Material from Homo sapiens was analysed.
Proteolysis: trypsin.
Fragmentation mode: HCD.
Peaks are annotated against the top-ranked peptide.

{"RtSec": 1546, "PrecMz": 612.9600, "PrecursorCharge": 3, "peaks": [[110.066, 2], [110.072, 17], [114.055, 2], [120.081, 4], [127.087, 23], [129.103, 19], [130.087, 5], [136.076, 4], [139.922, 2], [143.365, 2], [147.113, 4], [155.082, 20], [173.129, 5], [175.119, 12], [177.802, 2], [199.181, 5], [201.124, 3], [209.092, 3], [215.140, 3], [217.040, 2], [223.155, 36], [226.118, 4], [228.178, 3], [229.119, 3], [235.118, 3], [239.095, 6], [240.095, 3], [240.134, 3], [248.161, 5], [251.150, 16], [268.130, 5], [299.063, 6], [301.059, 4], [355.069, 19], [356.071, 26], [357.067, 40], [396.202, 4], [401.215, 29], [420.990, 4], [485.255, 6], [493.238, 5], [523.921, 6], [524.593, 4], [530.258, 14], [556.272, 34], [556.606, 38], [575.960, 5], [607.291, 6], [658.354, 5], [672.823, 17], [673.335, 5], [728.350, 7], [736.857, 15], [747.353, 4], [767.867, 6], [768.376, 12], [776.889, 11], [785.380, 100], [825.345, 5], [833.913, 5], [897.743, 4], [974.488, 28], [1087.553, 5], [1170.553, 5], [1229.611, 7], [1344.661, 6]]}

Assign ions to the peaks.
y(14)++ = 785.38, y(15)+++ iso1 = 556.61, y(15)+++ = 556.27, y(3) = 401.22, y(12)++ = 672.82, y(13)++ = 736.86, y(4) = 530.26, y(1) = 175.12, y(13)-NH3++ = 728.35, y(11) = 1229.61, y(14)+++ = 523.92, precursor-NH3+++ = 607.29, y(12) = 1344.66, b(3) = 268.13, y(15)++ = 833.91, b(5) = 493.24, y(5) = 658.35, a(3) = 240.13, b(1) = 114.06

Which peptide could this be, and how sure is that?
(ac)-AGPPQDNSGEALKEPER
Probability: 99%